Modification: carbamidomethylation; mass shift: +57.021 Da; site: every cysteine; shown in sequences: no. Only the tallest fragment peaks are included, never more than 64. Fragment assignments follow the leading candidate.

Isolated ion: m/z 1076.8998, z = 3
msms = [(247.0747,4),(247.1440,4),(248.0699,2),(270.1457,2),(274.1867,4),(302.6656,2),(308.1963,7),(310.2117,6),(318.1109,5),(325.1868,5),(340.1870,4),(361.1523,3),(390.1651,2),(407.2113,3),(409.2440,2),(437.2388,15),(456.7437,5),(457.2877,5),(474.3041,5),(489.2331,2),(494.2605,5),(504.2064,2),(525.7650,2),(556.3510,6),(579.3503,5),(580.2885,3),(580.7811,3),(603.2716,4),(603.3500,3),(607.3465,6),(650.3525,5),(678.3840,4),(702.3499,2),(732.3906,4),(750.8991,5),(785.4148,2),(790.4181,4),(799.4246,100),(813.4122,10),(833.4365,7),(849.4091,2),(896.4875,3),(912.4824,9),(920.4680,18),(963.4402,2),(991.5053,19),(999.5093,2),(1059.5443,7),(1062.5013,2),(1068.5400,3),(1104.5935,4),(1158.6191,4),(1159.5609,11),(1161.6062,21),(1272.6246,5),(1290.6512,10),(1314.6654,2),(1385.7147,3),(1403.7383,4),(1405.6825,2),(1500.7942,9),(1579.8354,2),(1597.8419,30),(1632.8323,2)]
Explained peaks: y2 +VR at 274.1867 | y4 +TV at 474.3041 | y5 +E at 603.3500 | y6 +E at 732.3906 | y7 +T at 833.4365 | y8 +S at 920.4680 | y9 +A at 991.5053 | y10 +L at 1104.5935 | y11 +G at 1161.6062 | y12 +E at 1290.6512 | y13 +L at 1403.7383 | y14 +P at 1500.7942 | y14 2+ at 750.8991 | y15 +P at 1597.8419 | y15 2+ at 799.4246 | b2 +FV at 247.1440 | b5 +PLV at 556.3510 | b9 at 896.4875 | b10 +Y at 1059.5443 | b11 +V at 1158.6191 | b13 +SC at 1405.6825 | y13-H2O at 1385.7147 | y15-H2O at 1579.8354 | y15-H2O 2+ at 790.4181 | int. SC at 248.0699 | int. LPP at 308.1963 | int. VPL at 310.2117 | int. PLE at 340.1870 | int. SCL at 361.1523 | int. PEY at 390.1651 | int. PPLE at 437.2388 | int. PEYV at 489.2331 | int. PPLEG at 494.2605 | int. PPLEGL at 607.3465
Candidate sequences: {"FVPLVGGPEYVSCLLPPLEGLASTEETVVR": "confident"}
PTMs: only the fixed ones
Formula: C147H234N34O45S
Calculated mass: 3227.6788 Da
Precursor mass error: -0.4 ppm
Share of listed intensity explained: 74%
Bond coverage: 19 of 29
Protein's organism: Echinococcus multilocularis
Observed mass: 3227.678 Da

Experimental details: organism=Echinococcus multilocularis. Sample conditions: material: metacestode vesicle tissue; method: nanoLC C18, Q Exactive, data-dependent label-free. Protease for the digest: trypsin. Fragmentation was done with HCD.